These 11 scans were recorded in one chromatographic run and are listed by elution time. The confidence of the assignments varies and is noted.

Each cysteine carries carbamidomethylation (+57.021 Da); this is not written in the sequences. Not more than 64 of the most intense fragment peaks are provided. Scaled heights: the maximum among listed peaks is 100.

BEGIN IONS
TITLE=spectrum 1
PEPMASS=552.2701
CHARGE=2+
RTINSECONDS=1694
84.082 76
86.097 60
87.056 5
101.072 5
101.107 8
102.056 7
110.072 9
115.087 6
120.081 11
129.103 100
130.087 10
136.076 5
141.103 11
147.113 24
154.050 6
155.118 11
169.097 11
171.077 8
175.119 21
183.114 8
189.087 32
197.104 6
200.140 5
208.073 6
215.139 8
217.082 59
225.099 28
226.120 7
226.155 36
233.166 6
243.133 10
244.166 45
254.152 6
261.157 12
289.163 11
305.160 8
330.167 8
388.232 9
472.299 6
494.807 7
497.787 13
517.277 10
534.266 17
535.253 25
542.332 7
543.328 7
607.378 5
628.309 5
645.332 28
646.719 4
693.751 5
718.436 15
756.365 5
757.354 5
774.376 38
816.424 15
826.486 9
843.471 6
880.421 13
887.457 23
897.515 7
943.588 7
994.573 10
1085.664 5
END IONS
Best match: TDLQDLENR (possible)
Annotated peaks: immonium L/I = 86.097 | immonium N = 87.056 | immonium Q = 101.072 | immonium E = 102.056 | y1 = 175.119 | a2 = 189.087 | b2 = 217.082 | y2 = 289.163 | b3 = 330.167 | y5-H2O = 628.309 | y6-H2O = 756.365 | y6-NH3 = 757.354 | y6 = 774.376 | y7 = 887.457
Likely interfering peptide: KAAPKPRPAAPKPAGNIANLPK, charge 4, m/z 552.58; its peaks: y1 = 147.113 | b2 = 200.140 | y2 = 244.166 | y5 = 542.332 | y9 = 897.515 | y10 = 994.573 | b11 = 1085.664

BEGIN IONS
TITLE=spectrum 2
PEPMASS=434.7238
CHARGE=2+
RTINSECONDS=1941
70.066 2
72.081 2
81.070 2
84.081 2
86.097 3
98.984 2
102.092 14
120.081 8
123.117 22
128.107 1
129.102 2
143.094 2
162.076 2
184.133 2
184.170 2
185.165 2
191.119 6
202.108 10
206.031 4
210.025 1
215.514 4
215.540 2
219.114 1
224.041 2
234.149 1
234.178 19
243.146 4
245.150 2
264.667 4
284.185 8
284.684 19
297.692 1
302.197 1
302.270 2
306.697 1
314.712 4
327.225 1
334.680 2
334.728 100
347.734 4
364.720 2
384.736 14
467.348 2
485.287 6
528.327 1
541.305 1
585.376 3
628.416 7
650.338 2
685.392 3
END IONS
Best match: no confident match

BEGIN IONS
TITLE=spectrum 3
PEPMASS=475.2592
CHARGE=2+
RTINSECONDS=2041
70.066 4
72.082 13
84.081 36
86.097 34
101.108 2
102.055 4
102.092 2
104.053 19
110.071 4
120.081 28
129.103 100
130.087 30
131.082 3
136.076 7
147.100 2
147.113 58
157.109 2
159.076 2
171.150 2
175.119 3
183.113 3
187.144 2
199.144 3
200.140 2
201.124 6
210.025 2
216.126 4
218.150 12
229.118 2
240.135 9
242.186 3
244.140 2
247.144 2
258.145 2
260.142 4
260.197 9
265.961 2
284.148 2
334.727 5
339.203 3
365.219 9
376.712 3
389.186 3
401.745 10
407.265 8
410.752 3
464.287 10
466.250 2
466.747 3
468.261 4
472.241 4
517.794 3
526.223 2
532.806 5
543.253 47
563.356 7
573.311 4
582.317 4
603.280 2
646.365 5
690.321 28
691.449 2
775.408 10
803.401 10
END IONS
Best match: RSPSDFLK (possible)
Annotated peaks: immonium P = 70.066 | immonium K-NH3 = 84.081 | immonium L/I = 86.097 | immonium K = 101.108 | immonium F = 120.081 | y1-H2O = 129.103 | y1-NH3 = 130.087 | y1 = 147.113 | y2-H2O = 242.186 | b2 = 244.140 | y2 = 260.197 | y3 = 407.265 | parent-H2O++ = 466.250 | parent-NH3++ = 466.747 | b5-NH3 = 526.223 | b5 = 543.253 | b6 = 690.321 | a7 = 775.408 | b7 = 803.401
Likely interfering peptide: MKEVDEKVVFAK, charge 3, m/z 474.93; its peaks: y2 = 218.150 | b2 = 260.142 | y3 = 365.219 | b3 = 389.186 | y4 = 464.287 | y5 = 563.356 | b5 = 603.280 | y6 = 691.449

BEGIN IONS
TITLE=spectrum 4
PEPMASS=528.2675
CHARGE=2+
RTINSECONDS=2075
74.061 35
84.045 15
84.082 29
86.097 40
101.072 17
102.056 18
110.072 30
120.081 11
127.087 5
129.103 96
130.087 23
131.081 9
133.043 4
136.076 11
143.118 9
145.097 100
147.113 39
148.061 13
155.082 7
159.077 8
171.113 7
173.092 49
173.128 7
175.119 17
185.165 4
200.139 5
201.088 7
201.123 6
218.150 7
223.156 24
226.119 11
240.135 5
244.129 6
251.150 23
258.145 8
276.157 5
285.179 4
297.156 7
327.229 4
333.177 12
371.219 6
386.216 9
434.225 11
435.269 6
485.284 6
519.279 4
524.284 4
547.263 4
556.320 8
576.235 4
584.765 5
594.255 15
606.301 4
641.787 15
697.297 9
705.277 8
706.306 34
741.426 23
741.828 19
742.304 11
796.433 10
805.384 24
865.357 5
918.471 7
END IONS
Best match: HLGPEAFER (possible)
Annotated peaks: immonium E-H2O = 84.045 | immonium L/I = 86.097 | immonium E = 102.056 | immonium H = 110.072 | immonium F = 120.081 | y1 = 175.119 | a2 = 223.156 | b2 = 251.150 | y7 = 805.384 | y8 = 918.471

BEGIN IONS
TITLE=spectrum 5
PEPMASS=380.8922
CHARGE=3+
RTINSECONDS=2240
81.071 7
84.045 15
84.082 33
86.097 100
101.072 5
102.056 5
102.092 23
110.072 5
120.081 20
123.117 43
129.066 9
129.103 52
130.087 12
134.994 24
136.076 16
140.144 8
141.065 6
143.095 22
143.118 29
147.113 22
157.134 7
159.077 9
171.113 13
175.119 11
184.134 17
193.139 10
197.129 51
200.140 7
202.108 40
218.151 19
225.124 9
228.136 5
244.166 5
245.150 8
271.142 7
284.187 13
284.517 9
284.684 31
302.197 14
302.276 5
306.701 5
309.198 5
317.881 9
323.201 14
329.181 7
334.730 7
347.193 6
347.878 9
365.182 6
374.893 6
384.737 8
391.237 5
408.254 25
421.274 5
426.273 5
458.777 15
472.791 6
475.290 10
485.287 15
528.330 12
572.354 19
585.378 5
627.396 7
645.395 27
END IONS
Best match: AVASQRAGRPK (likely)
Annotated peaks: immonium Q-NH3 = 84.045 | immonium K-NH3 = 84.082 | immonium Q = 101.072 | y1-H2O = 129.103 | y1-NH3 = 130.087 | a2 = 143.118 | y1 = 147.113 | b2 = 171.113 | y2 = 244.166 | b4 = 329.181 | y5 = 528.330

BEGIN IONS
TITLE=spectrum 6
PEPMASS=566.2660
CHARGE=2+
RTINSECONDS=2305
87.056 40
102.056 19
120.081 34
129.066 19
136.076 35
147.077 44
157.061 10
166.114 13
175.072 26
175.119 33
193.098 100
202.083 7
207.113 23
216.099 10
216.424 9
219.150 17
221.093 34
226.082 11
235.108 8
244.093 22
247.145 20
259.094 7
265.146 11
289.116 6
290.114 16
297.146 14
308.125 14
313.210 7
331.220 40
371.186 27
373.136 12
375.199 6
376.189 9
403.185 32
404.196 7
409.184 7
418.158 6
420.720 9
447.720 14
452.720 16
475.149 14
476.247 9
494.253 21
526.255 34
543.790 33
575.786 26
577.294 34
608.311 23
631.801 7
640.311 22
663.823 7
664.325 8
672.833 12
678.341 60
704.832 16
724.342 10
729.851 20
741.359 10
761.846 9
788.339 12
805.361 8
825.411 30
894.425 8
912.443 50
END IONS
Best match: unidentified

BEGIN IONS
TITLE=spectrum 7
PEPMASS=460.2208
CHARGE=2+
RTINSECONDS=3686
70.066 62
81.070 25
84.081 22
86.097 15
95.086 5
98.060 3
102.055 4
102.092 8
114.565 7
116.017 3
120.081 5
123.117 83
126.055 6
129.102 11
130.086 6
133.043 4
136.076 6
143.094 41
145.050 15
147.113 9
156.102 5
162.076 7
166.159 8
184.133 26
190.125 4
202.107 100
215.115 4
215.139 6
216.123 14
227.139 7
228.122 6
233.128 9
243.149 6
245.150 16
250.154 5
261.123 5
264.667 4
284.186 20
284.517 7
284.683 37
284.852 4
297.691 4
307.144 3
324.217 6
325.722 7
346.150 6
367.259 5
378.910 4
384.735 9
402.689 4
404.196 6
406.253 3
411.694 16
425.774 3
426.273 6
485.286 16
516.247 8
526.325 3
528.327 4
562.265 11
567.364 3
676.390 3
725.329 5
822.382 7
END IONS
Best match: no confident match

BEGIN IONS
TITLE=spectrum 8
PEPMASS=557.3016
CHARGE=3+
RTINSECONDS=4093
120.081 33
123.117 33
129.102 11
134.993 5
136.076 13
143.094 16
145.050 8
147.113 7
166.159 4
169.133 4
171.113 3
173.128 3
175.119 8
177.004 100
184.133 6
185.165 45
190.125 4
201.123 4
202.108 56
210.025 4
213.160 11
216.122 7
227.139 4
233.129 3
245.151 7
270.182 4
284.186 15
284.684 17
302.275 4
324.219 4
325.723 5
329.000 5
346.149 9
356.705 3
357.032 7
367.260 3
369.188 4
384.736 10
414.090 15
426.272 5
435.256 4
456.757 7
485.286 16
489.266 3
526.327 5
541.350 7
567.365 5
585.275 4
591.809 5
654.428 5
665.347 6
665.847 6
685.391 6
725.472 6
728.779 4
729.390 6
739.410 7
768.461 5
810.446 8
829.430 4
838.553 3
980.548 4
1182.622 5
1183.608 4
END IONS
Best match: unknown

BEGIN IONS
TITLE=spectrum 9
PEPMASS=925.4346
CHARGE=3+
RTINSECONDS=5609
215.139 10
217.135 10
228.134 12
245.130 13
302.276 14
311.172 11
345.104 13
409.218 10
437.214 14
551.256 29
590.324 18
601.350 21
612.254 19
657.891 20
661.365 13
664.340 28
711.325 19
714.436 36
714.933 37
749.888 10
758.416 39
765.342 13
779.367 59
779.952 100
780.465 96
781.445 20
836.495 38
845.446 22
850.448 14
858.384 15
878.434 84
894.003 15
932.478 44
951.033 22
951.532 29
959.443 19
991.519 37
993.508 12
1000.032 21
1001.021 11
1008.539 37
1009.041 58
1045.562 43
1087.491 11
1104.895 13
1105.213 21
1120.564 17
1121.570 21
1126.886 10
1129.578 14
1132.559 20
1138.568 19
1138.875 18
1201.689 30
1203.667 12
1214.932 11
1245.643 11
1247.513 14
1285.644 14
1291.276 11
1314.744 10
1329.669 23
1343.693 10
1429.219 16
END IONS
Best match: unidentified

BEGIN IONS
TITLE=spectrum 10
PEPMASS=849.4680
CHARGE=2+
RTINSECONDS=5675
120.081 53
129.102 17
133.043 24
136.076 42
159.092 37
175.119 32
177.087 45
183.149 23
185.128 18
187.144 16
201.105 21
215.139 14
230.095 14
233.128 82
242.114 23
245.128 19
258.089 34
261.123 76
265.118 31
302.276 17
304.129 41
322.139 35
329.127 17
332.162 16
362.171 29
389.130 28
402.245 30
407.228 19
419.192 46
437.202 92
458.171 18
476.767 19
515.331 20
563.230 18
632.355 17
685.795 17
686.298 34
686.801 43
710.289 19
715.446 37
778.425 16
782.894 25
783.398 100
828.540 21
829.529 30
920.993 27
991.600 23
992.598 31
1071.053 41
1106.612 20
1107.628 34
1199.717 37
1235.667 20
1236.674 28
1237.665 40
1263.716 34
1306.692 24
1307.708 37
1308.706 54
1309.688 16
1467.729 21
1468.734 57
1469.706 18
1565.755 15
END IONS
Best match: YTGLPILLM(+15.99)AYALSR (possible)
Annotated peaks: immonium Y = 136.076 | y1 = 175.119 | b2 = 265.118 | b3-H2O = 304.129 | b3 = 322.139 | y11++ = 632.355 | y11-CH4SO = 1199.717 | y11 = 1263.716

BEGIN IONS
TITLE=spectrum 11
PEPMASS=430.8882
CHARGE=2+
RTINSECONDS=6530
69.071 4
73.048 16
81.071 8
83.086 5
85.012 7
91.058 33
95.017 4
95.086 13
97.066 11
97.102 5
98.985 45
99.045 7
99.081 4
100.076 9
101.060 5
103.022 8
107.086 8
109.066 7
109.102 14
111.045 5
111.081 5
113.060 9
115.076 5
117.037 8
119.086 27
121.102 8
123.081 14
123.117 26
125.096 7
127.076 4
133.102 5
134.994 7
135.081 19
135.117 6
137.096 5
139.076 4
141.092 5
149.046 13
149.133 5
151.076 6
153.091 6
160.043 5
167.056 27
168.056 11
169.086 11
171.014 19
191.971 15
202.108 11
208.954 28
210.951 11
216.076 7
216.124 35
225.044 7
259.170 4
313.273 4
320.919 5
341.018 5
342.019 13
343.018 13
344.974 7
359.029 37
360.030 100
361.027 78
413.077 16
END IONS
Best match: unassigned

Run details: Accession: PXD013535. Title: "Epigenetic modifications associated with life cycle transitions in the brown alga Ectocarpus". The sample material stems from Ectocarpus siliculosus. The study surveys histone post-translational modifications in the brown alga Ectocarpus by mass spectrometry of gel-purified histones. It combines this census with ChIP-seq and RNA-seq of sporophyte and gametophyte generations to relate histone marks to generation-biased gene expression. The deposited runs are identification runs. Sample conditions: strain: Ec32; material: histones from isolated nuclei; extract: acid-extracted histones, SDS-PAGE gel band, protease digest. The protease used was trypsin. Fragmentation by HCD; spectra measured on Q Exactive HF-X.